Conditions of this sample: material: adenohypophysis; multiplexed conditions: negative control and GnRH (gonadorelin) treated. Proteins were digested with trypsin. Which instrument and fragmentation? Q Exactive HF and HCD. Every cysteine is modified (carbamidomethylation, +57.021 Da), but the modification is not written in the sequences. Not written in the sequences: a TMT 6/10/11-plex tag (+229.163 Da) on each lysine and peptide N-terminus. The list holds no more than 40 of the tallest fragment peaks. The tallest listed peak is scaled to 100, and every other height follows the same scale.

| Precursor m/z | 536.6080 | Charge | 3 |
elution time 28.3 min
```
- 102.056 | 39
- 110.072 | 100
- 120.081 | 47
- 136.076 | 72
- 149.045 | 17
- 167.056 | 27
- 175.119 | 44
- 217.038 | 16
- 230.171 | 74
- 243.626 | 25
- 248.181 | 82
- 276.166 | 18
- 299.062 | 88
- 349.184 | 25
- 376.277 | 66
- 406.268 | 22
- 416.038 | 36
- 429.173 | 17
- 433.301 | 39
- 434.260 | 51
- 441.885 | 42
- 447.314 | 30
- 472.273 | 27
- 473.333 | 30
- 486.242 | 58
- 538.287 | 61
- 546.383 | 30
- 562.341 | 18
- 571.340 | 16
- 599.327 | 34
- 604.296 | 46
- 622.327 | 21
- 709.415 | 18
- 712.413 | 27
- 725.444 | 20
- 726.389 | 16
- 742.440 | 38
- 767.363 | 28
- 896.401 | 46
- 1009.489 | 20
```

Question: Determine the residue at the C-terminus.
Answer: Arginine (R).

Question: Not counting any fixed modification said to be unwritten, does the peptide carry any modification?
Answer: No, there is none to report.

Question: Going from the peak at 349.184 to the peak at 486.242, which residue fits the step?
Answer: Observed difference: 137.058. Matching residue: histidine (H). Residue mass: 137.059.

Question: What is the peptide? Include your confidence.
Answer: MENYELIHSSR, 99%

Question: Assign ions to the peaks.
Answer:
immonium E: 102.06
immonium H: 110.07
immonium Y: 136.08
y(1): 175.12
whole tag: 230.17
y(4)++: 243.63
y(3): 349.18
y(4): 486.24
y(5): 599.33
b(3): 604.30
y(6): 712.41
b(4): 767.36
b(5): 896.40
b(6): 1009.49

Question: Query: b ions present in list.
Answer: b3, b4, b5 and b6.

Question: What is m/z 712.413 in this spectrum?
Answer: At m/z 712.413: y(6), corresponding to the last 6 residues (LIHSSR), charge 1+.

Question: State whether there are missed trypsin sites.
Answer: No missed cleavages.